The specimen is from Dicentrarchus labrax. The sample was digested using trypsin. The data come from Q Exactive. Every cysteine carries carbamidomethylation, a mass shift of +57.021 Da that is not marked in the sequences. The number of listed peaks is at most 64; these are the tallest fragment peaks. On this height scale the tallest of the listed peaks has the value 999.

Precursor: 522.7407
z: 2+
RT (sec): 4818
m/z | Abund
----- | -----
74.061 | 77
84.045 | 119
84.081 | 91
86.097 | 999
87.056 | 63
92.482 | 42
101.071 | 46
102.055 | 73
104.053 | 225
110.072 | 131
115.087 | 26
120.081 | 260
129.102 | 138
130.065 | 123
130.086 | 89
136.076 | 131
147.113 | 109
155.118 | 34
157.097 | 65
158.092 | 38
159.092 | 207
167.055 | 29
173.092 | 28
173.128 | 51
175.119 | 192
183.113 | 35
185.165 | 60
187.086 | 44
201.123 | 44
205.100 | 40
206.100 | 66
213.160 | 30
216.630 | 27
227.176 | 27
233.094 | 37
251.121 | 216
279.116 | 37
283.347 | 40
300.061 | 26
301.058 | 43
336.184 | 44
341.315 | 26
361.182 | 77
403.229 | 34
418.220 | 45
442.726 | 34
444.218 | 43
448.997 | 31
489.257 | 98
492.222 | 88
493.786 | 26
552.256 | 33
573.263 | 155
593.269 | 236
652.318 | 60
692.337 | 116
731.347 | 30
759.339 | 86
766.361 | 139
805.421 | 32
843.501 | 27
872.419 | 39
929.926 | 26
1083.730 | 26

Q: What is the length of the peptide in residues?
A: Its length is 8 residues.

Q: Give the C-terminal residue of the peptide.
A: Arginine (R).

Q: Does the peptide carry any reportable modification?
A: None to report.

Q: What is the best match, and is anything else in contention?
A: MFNYAGWR (firm)

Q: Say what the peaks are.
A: imm(N) at 87.06, imm(M) at 104.05, imm(F) at 120.08, imm(Y) at 136.08, y1-NH3 at 158.09, imm(W) at 159.09, y1 at 175.12, a2 at 251.12, b2 at 279.12, y3 at 418.22, y4 at 489.26, y5 at 652.32, y6 at 766.36

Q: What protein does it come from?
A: Ceramide synthase 2a (cers2a, A0A8P4G0L8), residues 251 to 258.